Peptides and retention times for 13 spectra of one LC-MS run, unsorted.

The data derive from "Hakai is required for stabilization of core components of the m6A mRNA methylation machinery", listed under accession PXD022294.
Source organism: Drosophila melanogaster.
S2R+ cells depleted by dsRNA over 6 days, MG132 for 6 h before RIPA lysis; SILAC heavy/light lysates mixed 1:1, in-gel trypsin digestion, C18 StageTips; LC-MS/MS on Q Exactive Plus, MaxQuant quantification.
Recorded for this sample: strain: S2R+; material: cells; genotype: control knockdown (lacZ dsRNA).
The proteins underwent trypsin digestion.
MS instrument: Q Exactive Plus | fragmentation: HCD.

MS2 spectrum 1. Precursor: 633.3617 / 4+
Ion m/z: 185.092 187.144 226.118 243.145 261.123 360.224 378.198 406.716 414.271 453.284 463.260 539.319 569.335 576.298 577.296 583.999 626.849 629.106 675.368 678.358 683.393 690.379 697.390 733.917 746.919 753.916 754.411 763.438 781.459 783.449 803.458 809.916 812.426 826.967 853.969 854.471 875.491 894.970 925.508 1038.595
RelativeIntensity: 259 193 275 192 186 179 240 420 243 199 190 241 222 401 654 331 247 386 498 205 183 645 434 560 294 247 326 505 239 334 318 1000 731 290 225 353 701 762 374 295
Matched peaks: y4 360.224, y6 576.298, y7 675.368, y8 812.426, y8 2+ 406.716, y9 925.508, y9 2+ 463.260, y10 1038.595, y11 2+ 569.335, y12 2+ 626.849, y13 2+ 683.393, y14 2+ 733.917, y15 2+ 783.449, y16 2+ 826.967, y17 2+ 875.491, y17 3+ 583.999, y22 3+ 763.438, b2 243.145, b4 453.284, b7 781.459, b13 2+ 697.390, b14 2+ 746.919, b15 2+ 803.458, b2-NH3 226.118, precursor-NH3 4+ 629.106, int. PS 185.092, int. PLKAE 539.319
Suggested sequence: KNPLKAEPSVTIDVLLHVSEAAAK (secure, 99%)
Recorded at 184.7 min

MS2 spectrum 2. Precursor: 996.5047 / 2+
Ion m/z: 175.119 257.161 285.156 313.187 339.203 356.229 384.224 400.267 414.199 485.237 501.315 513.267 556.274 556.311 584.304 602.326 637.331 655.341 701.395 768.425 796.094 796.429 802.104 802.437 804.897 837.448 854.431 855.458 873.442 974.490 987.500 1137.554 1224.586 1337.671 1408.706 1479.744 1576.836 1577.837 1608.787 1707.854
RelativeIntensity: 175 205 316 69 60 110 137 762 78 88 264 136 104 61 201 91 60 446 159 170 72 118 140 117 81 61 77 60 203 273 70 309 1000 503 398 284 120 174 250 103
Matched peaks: y1 175.119, y3 400.267, y5 602.326, y6 701.395, y8 873.442, y9 974.490, y10 1137.554, y11 1224.586, y12 1337.671, y13 1408.706, y14 1479.744, y15 1608.787, y15 2+ 804.897, y16 1707.854, y16 2+ 854.431, b4 285.156, b5 384.224, b6 513.267, b7 584.304, b8 655.341, b9 768.425, b10 855.458, b8-H2O 637.331, b10-H2O 837.448, a4 257.161, a5 356.229, a7 556.311, precursor-H2O 2+ 987.500, int. GGVV 313.187
Suggested sequence: AGGVVEAAISYTGDVSDPKR (secure, 99%)
Recorded at 138.0 min

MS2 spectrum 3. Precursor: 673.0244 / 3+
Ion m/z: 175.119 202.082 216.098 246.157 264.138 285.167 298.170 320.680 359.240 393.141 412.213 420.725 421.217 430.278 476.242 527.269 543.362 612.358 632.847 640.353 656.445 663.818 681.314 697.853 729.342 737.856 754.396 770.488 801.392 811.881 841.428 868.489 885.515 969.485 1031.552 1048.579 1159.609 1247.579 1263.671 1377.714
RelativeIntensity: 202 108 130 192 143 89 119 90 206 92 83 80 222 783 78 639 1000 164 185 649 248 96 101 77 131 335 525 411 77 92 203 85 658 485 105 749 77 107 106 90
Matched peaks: y1 175.119, y2 246.157, y3 359.240, y4 430.278, y5 543.362, y6 656.445, y7 770.488, y8 885.515, y9 1048.579, y11 1263.671, y12 1377.714, b2 285.167, b4 527.269, b4 2+ 264.138, b5 640.353, b5 2+ 320.680, b6 754.396, b7 841.428, b7 2+ 421.217, b8 969.485, b10 1247.579, b11 2+ 681.314, b12 2+ 737.856, y8-NH3 868.489, y9-NH3 1031.552, y10-NH3 1159.609, b7-H2O 2+ 412.213, b8-H2O 2+ 476.242, b12-NH3 2+ 729.342, a5 612.358, int. NS 202.082, int. SQ 216.098, int. YDN 393.141
Suggested sequence: RQNQINSQYDNLLALAR (secure, 99%)
Recorded at 151.5 min

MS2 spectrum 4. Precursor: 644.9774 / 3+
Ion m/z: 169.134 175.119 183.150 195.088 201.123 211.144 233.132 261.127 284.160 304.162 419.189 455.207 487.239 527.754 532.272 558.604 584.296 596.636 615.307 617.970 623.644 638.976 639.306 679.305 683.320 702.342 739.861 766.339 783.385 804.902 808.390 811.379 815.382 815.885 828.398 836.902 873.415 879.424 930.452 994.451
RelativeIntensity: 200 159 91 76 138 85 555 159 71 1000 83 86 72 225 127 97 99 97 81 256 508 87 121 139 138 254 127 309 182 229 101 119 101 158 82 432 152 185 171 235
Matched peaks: y1 175.119, y2 304.162, y3 419.189, y4 532.272, y5 679.305, y6 766.339, y7 879.424, y8 994.451, y11 2+ 683.320, y12 2+ 739.861, y13 2+ 808.390, y14 2+ 836.902, b2 261.127, b4 455.207, b7 811.379, b9 2+ 527.754, b10 2+ 584.296, b14 2+ 815.382, y5-CH4SO 615.307, y6-CH4SO 702.342, y8-CH4SO 930.452, y14-CH4SO 2+ 804.902, a2 233.132, a7 783.385, precursor-CH4SO 3+ 623.644, precursor-H2O 3+ 638.976, precursor-NH3 3+ 639.306, int. GH 195.088, int. LS 201.123, b14 2+ M+1 815.885
Suggested sequence: M[Oxidation]IGHLNEKDLSM[Oxidation]LDER (secure, 99%)
Recorded at 102.0 min

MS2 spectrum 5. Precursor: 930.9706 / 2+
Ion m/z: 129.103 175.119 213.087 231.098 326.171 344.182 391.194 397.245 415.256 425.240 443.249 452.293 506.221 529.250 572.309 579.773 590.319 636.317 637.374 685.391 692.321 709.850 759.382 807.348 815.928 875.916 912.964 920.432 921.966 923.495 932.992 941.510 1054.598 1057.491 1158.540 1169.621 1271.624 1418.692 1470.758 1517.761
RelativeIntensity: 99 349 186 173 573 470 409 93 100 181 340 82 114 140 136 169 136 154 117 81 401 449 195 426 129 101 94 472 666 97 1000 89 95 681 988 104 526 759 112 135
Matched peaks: y1 175.119, y3 391.194, y4 506.221, y6 692.321, y7 807.348, y8 920.432, y9 1057.491, y9 2+ 529.250, y10 1158.540, y10 2+ 579.773, y11 1271.624, y11 2+ 636.317, y12 1418.692, y12 2+ 709.850, y13 1517.761, y13 2+ 759.382, y14 2+ 815.928, b2 231.098, b3 344.182, b4 443.249, b5 590.319, b8 941.510, b9 1054.598, b10 1169.621, b13 1470.758, b2-H2O 213.087, b3-H2O 326.171, b4-H2O 425.240, b5-H2O 572.309, b6-H2O 685.391, b8-H2O 923.495, a4 415.256, precursor-H2O 2+ 921.966
Suggested sequence: ETLVFLTHLDSVDTDR (secure, 99%)
Recorded at 171.7 min

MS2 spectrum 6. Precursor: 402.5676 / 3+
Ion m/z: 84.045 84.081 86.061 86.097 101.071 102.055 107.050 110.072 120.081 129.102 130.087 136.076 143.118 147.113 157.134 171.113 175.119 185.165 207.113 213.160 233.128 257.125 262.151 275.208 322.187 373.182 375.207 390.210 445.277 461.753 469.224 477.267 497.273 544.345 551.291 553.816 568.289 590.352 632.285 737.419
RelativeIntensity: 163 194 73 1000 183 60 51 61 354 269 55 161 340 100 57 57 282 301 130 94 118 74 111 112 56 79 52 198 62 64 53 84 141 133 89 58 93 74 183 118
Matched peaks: y1 147.113, y2 275.208, y4 477.267, y5 590.352, y6 737.419, y8 2+ 461.753, y9 2+ 497.273, y10 2+ 553.816, b2 213.160, y1-H2O 129.102, y1-NH3 130.087, a2 185.165, int. AGQ 257.125, imm Q-NH3 84.045, imm K-NH3 84.081, imm L/I 86.097, imm Q 101.071, imm F 120.081
Suggested sequence: VIAGQFLSDKK (secure, 99%)
Recorded at 87.1 min

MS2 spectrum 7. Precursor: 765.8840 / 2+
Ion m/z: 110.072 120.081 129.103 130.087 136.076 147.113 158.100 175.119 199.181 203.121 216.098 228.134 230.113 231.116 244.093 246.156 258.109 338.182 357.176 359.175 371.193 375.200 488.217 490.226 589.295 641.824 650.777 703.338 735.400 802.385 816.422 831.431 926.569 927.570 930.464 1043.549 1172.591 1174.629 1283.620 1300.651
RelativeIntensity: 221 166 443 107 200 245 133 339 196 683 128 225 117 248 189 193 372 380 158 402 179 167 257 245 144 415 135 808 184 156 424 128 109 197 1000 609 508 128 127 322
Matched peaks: y1 175.119, y2 246.156, y3 375.200, y4 490.226, y5 589.295, y6 703.338, y7 816.422, y8 930.464, y9 1043.549, y10 1172.591, y11 1300.651, b2 231.116, b3 359.175, b4 488.217, y11-NH3 1283.620, y11-H2O 2+ 641.824, a2 203.121, int. VQ 228.134, int. QE-CO 230.113, int. QE 258.109, int. VQE 357.176, int. QEL 371.193
Suggested sequence: MVQELNINVDEAR (secure, 99%)
Recorded at 122.5 min

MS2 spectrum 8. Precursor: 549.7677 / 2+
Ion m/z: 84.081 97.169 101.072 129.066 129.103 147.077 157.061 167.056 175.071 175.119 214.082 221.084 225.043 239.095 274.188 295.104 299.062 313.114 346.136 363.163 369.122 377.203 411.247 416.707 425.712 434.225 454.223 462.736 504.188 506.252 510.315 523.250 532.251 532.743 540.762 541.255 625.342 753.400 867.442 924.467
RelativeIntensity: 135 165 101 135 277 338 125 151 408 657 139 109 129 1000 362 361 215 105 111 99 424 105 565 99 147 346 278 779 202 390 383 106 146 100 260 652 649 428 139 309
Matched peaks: y1 175.119, y2 274.188, y3 411.247, y4 510.315, y5 625.342, y6 753.400, y6 2+ 377.203, y7 867.442, y7 2+ 434.225, y8 924.467, y8 2+ 462.736, y9 2+ 506.252, b2 175.071, b4 346.136, y7-NH3 2+ 425.712, y8-NH3 2+ 454.223, b2-H2O 157.061, b3-H2O 214.082, a2 147.077, precursor-H2O 2+ 540.762, precursor-NH3 2+ 541.255, imm Q 101.072
Suggested sequence: SSGNQDVHVR (secure, 99%)
Recorded at 16.1 min

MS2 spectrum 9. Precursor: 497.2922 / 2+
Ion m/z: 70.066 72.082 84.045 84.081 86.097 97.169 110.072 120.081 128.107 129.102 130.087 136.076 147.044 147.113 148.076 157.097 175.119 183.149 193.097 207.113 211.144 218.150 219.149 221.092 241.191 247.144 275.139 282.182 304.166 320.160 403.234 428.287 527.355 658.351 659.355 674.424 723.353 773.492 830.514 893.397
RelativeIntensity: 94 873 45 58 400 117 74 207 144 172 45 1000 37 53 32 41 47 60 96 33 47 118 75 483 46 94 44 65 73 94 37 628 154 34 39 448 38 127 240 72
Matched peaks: y1 147.113, y2 218.150, y4 428.287, y5 527.355, y6 674.424, y7 773.492, y8 830.514, b2 221.092, b3 320.160, y1-H2O 129.102, y1-NH3 130.087, a2 193.097, int. GV 157.097, int. PI-CO 183.149, int. PI 211.144, int. VF-CO 219.149, int. VF 247.144, int. PIA 282.182, int. GVF 304.166, int. GVFV 403.234, imm P 70.066, imm V 72.082, imm K-NH3 84.081, imm L/I 86.097, imm F 120.081, imm Y 136.076
Suggested sequence: YGVFVPIAK (secure, 99%)
Recorded at 130.8 min

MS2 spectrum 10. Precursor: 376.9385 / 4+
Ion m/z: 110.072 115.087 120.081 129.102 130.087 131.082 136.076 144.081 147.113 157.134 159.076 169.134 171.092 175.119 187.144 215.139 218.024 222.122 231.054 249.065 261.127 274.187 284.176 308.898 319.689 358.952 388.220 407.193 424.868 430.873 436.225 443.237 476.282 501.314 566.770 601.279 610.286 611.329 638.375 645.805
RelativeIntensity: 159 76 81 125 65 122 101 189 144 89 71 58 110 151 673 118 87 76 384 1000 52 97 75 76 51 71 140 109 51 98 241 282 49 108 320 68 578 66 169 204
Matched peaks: y1 175.119, y2 274.187, y4 501.314, y5 638.375, y5 2+ 319.689, y6 2+ 388.220, y8 2+ 566.770, y9 2+ 610.286, y9 3+ 407.193, y10 2+ 645.805, y10 3+ 430.873, b2 215.139, y9-H2O 2+ 601.279, a2 187.144, int. AS-CO 131.082, int. AS 159.076, imm H 110.072
Suggested sequence: TLASC[Nethylmaleimide]EHHNIVR (secure, 99%)
Recorded at 64.8 min

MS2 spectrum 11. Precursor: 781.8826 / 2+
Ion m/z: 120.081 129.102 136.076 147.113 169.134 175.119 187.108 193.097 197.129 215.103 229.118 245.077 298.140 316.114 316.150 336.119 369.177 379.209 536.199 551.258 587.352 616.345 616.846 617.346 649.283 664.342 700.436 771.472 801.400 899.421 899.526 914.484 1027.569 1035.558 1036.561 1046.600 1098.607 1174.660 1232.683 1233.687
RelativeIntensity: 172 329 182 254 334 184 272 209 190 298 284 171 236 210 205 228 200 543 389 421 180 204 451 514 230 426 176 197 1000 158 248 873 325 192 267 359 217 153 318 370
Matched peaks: y1 175.119, y3 379.209, y5 551.258, y6 664.342, y7 801.400, y8 914.484, y9 1027.569, y10 1098.607, b3 336.119, b5 536.199, b6 649.283, b8 899.421, a2 193.097, int. DE 245.077, int. DEA 316.114, imm F 120.081, imm Y 136.076
Suggested sequence: GYDEAIIHLGDFGR (secure, 99%)
Recorded at 161.7 min

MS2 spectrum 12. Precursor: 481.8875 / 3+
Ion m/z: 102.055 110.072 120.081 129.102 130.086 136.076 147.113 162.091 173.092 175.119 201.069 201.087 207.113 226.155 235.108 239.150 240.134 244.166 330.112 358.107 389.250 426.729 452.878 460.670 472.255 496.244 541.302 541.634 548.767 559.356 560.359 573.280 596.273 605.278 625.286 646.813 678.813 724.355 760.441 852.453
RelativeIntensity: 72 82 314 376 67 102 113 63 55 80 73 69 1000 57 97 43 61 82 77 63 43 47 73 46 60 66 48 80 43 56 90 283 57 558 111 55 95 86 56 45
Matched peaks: y1 147.113, y4 496.244, y5 625.286, y6 724.355, y7 852.453, y7 2+ 426.729, y9 2+ 605.278, y10 2+ 678.813, y10 3+ 452.878, b2 235.108, y1-H2O 129.102, y1-NH3 130.086, y9-CH4SO 2+ 573.280, y9-H2O 2+ 596.273, y10-CH4SO 2+ 646.813, a2 207.113, int. C[Nethylmaleimide]E-CO 330.112, int. C[Nethylmaleimide]E 358.107, imm E 102.055, imm F 120.081
Suggested sequence: SFC[Nethylmaleimide]EKVETM[Oxidation]TK (secure, 99%)
Recorded at 77.7 min

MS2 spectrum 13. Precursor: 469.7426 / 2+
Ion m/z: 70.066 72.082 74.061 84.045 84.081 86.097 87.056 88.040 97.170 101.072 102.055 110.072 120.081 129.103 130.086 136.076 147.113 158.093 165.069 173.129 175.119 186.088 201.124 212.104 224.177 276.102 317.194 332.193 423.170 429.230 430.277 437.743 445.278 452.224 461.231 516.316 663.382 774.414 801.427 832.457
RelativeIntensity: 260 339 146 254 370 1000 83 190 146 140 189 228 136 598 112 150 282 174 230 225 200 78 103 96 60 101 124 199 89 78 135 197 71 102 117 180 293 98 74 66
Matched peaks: y1 147.113, y3 332.193, y4 445.278, y5 516.316, y6 663.382, b2 276.102, b3 423.170, y1-H2O 129.103, y1-NH3 130.086, y7-NH3 774.414, b2-CH4SO 212.104, precursor-CH4SO 2+ 437.743, precursor-NH3 2+ 461.231, imm Q-NH3 84.045, imm K-NH3 84.081, imm L/I 86.097, imm Q 101.072, imm F 120.081
Suggested sequence: M[Oxidation]QFALGQK (secure, 99%)
Recorded at 66.8 min